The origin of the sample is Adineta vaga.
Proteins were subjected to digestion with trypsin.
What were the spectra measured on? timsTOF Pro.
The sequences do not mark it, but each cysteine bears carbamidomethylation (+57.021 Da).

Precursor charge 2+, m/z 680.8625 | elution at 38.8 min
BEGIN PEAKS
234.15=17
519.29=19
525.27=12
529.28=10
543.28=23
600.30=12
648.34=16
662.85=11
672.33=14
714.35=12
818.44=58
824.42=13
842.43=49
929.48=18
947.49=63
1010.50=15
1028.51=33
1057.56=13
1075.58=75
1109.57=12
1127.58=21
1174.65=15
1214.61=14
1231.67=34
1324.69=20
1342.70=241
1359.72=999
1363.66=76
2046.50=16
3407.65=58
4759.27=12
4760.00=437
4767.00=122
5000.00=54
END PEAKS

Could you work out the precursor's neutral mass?
The calculation (m/z − 1.00728) × 2 returns 1359.710 Da.

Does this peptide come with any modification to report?
No, nothing to report.

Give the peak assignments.
234.15  y(2)
519.29  y(4)
525.27  b(5)-18
529.28  y(9)-18^2
543.28  b(5)
600.30  b(6)
648.34  y(5)
818.44  y(7)
824.42  b(8)-18
842.43  b(8)
929.48  y(8)-18
947.49  y(8)
1010.50  b(9)-18
1028.51  b(9)
1075.58  y(9)
1109.57  b(10)-18
1127.58  b(10)
1174.65  y(10)
1214.61  b(11)
1231.67  y(11)

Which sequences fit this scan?
- EGVKEGLEWVSK, 99%

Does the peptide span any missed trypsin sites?
1 missed: after K4.